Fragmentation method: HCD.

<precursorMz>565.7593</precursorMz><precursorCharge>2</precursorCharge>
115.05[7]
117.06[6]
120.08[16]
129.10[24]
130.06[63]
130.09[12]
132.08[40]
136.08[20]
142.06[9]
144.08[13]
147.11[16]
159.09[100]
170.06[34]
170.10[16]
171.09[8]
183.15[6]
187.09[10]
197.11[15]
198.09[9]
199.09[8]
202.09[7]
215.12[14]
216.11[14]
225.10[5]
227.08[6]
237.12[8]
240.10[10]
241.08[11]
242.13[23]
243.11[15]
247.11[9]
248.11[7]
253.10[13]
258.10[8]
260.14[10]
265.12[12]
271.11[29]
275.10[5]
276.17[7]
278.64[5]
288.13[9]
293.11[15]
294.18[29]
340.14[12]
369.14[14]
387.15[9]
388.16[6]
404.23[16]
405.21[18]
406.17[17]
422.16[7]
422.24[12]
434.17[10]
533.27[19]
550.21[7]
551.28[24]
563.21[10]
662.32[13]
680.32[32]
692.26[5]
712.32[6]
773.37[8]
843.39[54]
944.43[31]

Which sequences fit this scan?
WTYEEQFK (very high, 99%)

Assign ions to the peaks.
120.08 imm. F, 129.10 y1-18, 130.09 y1-17, 136.08 imm. Y, 147.11 y1, 159.09 imm. W, 237.12 int TY-28, 247.11 int TY-18, 260.14 a2, 265.12 int TY, 275.10 int YE-18, 276.17 y2-18, 288.13 b2, 293.11 int YE, 294.18 y2, 369.14 int EEQ-18, 387.15 int EEQ, 404.23 y3-18, 405.21 y3-17, 422.16 int YEE, 422.24 y3, 533.27 y4-18, 550.21 int YEEQ, 551.28 y4, 662.32 y5-18, 680.32 y5, 843.39 y6, 944.43 y7